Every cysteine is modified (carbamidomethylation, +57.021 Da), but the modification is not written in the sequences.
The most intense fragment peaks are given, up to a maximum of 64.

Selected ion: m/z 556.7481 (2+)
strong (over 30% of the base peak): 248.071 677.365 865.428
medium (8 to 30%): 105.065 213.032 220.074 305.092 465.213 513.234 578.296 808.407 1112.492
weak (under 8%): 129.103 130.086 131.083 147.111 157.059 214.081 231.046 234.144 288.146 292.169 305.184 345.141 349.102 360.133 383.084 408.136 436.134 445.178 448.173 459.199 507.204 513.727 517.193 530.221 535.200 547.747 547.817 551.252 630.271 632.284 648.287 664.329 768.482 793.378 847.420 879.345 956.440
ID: SCGMVLCASK
Match confidence: 0.99
Could also be: nothing close
Chemical formula: C43H77N13O15S3
Bond coverage: 9 of 9
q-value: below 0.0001
Measured neutral mass: 1111.482 Da
Assignments: 865.43 is y8+, 248.07 is b2+, 677.37 is y6+, 578.30 is y5+, 1112.49 is parent+, 305.09 is b3+, 465.21 is y4+, 808.41 is y7+, 220.07 is a2+, 513.23 is y9++, 436.13 is b4+, 129.10 is y1-H2O+, 305.18 is y3+, 535.20 is b5+, 234.14 is y2+, 547.75 is parent-H2O++, 408.14 is a4+, 349.10 is int(CGM), 517.19 is b5-H2O+, 147.11 is y1+, 648.29 is b6+, 847.42 is y8-H2O+, 507.20 is a5+, 879.35 is b8+, 130.09 is y1-NH3+, 630.27 is b6-H2O+

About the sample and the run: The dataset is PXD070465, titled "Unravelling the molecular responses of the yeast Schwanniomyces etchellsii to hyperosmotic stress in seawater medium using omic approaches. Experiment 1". Sample conditions: organism: Schwanniomyces etchellsii; strain: CECT 11406; material: yeast cells. Digestion of the proteins employed trypsin. Analysis was carried out on TripleTOF 6600+.